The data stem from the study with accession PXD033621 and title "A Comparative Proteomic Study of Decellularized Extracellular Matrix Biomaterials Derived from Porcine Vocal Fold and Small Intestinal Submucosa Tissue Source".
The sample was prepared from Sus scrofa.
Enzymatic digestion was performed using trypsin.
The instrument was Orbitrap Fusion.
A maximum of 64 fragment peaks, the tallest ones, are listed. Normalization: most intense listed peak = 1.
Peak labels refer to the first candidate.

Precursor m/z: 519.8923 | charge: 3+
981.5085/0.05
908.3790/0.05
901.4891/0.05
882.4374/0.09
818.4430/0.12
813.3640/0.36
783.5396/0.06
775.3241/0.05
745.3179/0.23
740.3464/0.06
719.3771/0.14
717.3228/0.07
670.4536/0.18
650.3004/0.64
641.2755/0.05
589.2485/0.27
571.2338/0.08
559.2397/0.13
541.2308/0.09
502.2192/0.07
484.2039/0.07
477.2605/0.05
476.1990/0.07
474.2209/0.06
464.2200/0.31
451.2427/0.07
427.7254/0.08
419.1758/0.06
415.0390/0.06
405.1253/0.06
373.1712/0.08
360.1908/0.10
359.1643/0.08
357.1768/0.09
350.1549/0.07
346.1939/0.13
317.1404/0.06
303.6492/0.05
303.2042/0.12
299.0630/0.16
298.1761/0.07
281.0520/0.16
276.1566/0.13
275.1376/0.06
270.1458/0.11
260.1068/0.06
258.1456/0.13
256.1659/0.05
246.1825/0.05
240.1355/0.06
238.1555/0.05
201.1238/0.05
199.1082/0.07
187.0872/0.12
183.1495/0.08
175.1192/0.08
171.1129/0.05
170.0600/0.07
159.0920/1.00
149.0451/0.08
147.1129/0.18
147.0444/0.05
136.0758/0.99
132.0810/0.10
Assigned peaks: imm. Y at 136.0758, y1 at 147.1129, imm. W at 159.0920, b3^2+ at 187.0872, b2-H2O at 240.1355, y2 at 246.1825, b2 at 258.1456, y3 at 303.2042, y5-NH3^2+ at 317.1404, b3 at 373.1712, internal WC[+58.0055]G at 405.1253, y4 at 464.2200, a4 at 474.2209, b4-H2O at 484.2039, b4 at 502.2192, b5-H2O at 541.2308, b5 at 559.2397, y5 at 650.3004, a6 at 717.3228, b6 at 745.3179, y6 at 813.3640, b7 at 908.3790
Sequence: KEDEGWYWC[+58.0055]GVK (0.99)
Chemical formula: C71H96N16O22S
Intensity explained: 58%
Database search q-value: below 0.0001